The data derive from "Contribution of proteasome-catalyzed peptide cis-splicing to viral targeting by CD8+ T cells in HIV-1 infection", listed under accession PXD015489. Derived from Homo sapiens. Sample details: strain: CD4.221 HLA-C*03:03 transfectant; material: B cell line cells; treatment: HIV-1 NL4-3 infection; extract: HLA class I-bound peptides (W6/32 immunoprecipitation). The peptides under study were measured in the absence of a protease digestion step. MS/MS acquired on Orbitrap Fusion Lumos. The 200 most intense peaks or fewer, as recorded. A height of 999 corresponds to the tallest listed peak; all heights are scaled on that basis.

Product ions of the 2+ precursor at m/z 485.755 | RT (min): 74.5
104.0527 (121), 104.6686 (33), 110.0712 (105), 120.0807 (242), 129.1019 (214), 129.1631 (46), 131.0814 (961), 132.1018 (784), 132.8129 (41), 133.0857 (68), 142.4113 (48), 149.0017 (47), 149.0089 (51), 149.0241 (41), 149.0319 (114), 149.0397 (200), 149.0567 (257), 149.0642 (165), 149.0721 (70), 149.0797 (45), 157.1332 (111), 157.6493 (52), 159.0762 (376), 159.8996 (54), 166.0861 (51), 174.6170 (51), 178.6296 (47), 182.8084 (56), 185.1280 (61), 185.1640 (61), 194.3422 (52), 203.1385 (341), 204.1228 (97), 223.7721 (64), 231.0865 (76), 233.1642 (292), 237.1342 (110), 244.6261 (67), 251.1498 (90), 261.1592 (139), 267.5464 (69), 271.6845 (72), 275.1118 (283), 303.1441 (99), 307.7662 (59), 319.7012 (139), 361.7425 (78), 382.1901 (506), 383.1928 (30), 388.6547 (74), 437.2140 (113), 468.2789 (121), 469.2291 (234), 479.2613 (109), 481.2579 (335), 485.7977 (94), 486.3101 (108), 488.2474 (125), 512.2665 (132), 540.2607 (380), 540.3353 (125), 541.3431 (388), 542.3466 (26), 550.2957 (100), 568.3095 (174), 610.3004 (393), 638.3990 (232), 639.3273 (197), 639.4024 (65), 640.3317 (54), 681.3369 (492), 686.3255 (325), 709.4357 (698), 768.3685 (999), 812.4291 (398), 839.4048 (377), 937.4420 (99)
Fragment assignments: 132.1018 = y1 +L; 203.1385 = y2 +A; 568.3095 = y5 +HVE; 812.4291 = y7 +ML; 159.0762 = b2 +SA; 540.2607 = b5 +MLH; 639.3273 = b6 +V; 768.3685 = b7 +E; 839.4048 = b8 +A; 185.1280 = y2-18; 550.2957 = y5-18; 131.0814 = a2; 512.2665 = a5; 382.1901 = int MLH; 437.2140 = int HVEA; 479.2613 = int LHVE; 481.2579 = int MLHV; 104.0527 = imm(M); 110.0712 = imm(H); 383.1928 = int MLH isotope; 640.3317 = b6 isotope
Assignment: SAMLHVEAL, 0.99
Modifications: none
Formula: C42H71N11O13S
Calculated monoisotopic mass: 969.4954 Da
Matched intensity: 47%
Backbone bonds with an ion: 6 of 8
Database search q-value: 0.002
Protein: Pentatricopeptide repeat-containing protein 1, mitochondrial (PTCD1, O75127)
Taxon: Homo sapiens
Residues whose order the peaks leave open: S1-A2, M3-L4